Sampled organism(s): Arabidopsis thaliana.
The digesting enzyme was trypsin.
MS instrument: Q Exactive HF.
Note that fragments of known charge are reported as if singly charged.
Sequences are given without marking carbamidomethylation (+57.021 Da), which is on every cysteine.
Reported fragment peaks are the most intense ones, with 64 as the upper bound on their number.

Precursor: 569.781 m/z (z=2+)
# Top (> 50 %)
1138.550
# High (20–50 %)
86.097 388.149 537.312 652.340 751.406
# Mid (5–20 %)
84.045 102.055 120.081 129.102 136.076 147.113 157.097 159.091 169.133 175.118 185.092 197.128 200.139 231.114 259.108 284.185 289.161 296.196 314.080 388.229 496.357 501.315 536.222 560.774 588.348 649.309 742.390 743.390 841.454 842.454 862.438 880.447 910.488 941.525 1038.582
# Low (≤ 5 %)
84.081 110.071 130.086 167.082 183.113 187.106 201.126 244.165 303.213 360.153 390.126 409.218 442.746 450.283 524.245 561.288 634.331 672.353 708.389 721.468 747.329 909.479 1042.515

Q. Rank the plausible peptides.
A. [-17.0265]-QFEVDSFRK
Estimated probability: 99%

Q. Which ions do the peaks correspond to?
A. 84.045 [a1] | 84.081 [Imm-K-NH3] | 102.055 [Imm-E] | 120.081 [Imm-F] | 129.102 [y1-H2O] | 130.086 [y1-NH3] | 147.113 [y1] | 231.114 [a2] | 259.108 [b2] | 303.213 [y2] | 360.153 [a3] | 388.149 [b3] | 450.283 [y3] | 537.312 [y4] | 560.774 [parent-H2O++] | 634.331 [y5-H2O] | 652.340 [y5] | 751.406 [y6] | 862.438 [y7-H2O] | 880.447 [y7] | 1138.550 [parent]

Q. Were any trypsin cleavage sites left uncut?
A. It contains 1, located after R8.